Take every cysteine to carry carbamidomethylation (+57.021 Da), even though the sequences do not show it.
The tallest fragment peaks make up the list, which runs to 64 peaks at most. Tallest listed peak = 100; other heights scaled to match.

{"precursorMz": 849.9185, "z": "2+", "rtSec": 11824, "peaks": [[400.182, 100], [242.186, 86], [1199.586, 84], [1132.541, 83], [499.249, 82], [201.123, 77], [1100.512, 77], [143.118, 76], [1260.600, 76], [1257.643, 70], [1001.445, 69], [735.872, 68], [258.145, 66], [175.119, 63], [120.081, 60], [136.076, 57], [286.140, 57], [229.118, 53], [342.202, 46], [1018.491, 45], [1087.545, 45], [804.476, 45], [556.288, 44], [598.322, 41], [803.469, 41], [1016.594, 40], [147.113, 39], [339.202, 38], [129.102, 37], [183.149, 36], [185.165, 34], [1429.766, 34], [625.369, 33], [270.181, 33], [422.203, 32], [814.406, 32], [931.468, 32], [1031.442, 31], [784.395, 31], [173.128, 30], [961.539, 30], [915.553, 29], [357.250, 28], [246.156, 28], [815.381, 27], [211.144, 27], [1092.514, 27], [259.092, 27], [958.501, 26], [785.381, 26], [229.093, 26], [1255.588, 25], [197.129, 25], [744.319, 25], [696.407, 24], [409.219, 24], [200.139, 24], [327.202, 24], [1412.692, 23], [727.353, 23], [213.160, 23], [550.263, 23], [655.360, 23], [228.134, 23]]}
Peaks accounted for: 1132.541 y9, 1260.600 y10, 735.872 y12^2, 175.119 y1, 120.081 Imm-F, 136.076 Imm-Y, 1018.491 y8, 556.288 y4, 339.202 internal-PLQ, 422.203 b5-NH3, 931.468 y7, 784.395 y6, 246.156 y2, 229.093 b3, 409.219 y3, 727.353 y12-NH3^2, 550.263 b6-NH3, 655.360 y5
Suggested sequence: GGNPLQNSFEVFYAR
Assignment confidence: very high
Other possibilities: -
Mods: none
Calculated monoisotopic mass: 1697.8162 Da
Precursor error: +3.7 ppm
Explained intensity: 28%
Backbone bonds with an ion: 11 of 14
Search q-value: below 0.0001
Stretches of unproven order: G1-N3, P4-L5

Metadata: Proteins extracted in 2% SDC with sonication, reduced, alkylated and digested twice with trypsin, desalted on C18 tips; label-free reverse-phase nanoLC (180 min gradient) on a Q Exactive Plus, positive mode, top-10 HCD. The protease used was trypsin. The experiment used HCD for fragmentation.